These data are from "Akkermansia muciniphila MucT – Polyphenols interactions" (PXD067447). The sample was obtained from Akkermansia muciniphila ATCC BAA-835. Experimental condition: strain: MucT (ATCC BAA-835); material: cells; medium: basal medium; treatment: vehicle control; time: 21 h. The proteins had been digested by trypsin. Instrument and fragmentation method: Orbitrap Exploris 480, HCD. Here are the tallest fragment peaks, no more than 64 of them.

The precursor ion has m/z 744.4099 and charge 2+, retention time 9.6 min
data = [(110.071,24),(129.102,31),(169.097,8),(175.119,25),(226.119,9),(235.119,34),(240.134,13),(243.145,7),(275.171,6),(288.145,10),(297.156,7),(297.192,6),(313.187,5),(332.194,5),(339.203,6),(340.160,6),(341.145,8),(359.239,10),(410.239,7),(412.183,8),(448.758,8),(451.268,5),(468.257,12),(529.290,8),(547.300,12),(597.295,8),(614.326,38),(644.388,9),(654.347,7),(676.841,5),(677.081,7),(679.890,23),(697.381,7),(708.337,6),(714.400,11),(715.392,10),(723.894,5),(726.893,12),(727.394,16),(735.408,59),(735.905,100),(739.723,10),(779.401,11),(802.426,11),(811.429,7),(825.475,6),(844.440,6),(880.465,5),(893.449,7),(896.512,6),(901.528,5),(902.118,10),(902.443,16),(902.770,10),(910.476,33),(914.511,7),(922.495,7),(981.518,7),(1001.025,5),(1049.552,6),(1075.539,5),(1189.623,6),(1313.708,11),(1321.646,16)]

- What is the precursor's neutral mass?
  The neutral mass is 1486.805 Da, from (m/z − 1.00728) × 2.

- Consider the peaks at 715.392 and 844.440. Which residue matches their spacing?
  The gap amounts to 129.048; the matching residue is glutamate (E) at residue mass 129.043.

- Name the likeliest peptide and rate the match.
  {"EKSLEKEREALR": "strong, 90%"}

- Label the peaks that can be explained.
  175.119 [y1] | 359.239 [y3] | 644.388 [y5] | 901.528 [y7] | 451.268 [y7^2] | 679.890 [y11^2] | 715.392 [b6] | 844.440 [b7] | 1313.708 [b11] | 240.134 [b2-18] | 697.381 [b6-18] | 735.408 [p-18^2] | 735.905 [p-17^2]

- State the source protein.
  Uncharacterized protein (Amuc_1473, B2UL22), residues 220 to 231.

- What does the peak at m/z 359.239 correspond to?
  The signal at m/z 359.239 corresponds to y3, namely the last 3 residues (ALR), charge 1+.